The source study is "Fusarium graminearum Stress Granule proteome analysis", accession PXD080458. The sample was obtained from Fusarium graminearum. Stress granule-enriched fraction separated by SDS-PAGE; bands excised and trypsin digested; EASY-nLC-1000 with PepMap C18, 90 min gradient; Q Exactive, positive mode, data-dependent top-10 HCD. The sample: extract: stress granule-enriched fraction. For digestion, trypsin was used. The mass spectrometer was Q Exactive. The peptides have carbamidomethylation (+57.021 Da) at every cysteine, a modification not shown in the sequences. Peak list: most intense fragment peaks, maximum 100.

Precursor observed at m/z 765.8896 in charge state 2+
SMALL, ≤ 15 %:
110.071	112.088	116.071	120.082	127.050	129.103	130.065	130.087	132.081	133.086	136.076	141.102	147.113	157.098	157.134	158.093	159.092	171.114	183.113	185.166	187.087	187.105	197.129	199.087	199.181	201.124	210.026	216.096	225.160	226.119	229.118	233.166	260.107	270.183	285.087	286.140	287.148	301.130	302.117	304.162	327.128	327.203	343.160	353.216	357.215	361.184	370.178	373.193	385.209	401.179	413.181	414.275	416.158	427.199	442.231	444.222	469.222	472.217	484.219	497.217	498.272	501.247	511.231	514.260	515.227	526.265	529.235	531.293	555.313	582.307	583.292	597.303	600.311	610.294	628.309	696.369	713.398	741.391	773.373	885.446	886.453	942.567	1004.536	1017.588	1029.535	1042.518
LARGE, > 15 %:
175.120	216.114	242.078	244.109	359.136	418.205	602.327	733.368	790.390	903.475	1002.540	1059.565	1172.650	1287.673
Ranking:
1. GWDIGVIGMAIGGER - 99%
Mods: none | Elemental formula: C67H107N19O20S | Cleavages seen: 13 of 14 | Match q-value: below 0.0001 | Protein match: FK506-binding protein 4 (FPR4, Q4INZ9) | Organism: Gibberella zeae
Annotation: 175.120 = y1, 304.162 = y2, 361.184 = y3, 418.205 = y4, 531.293 = y5, 602.327 = y6, 733.368 = y7, 790.390 = y8, 903.475 = y9, 1002.540 = y10, 1059.565 = y11, 1172.650 = y12, 1287.673 = y13, 244.109 = b2, 359.136 = b3, 472.217 = b4, 628.309 = b6, 741.391 = b7, 158.093 = y1-NH3, 401.179 = y4-NH3, 514.260 = y5-NH3, 886.453 = y9-NH3, 511.231 = b5-H2O, 610.294 = b6-H2O, 216.114 = a2, 444.222 = a4, 713.398 = a7, 129.103 = int(GV-CO), 157.098 = int(GV), 171.114 = int(IG), 201.124 = int(DI-CO), 229.118 = int(DI), 260.107 = int(GMA), 270.183 = int(IGV), 286.140 = int(DIG), 302.117 = int(WD), 327.203 = int(GVIG), 373.193 = int(IGMA), 385.209 = int(DIGV), 112.088 = imm R-NH3, 159.092 = imm W